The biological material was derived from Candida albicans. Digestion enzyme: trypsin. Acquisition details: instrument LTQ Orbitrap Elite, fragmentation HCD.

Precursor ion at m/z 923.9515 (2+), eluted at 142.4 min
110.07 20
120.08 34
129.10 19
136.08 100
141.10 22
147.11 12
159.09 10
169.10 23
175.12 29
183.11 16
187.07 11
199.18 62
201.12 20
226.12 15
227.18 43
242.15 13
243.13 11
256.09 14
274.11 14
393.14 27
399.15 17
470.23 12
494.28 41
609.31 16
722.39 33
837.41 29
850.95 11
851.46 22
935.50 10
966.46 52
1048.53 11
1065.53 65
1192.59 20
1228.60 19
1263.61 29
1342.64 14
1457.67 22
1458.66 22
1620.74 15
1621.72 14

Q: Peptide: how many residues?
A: 15 amino acid residues.

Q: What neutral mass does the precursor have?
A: The value is 1845.888 Da, the product of (m/z − 1.00728) and 2.

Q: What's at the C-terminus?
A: That is arginine (R).

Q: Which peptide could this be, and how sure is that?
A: LLYDNYVEDIDATFR (0.99)

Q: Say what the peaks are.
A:
| m/z | ion |
|---|---|
| 175.12 | y1 +R |
| 494.28 | y4 +ATF |
| 609.31 | y5 +D |
| 722.39 | y6 +I |
| 837.41 | y7 +D |
| 966.46 | y8 +E |
| 1065.53 | y9 +V |
| 1228.60 | y10 +Y |
| 1342.64 | y11 +N |
| 1457.67 | y12 +D |
| 1620.74 | y13 +Y |
| 227.18 | b2 +LL |
| 199.18 | a2 |
| 187.07 | internal-DA |
| 393.14 | internal-YDN |
| 120.08 | immonium F |
| 136.08 | immonium Y |
| 1458.66 | y12 M+1 |

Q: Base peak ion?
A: m/z 136.08 represents immonium Y, namely the immonium ion of tyrosine.

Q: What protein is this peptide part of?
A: Glycylpeptide N-tetradecanoyltransferase (NMT1, P30418), residues 102 to 116.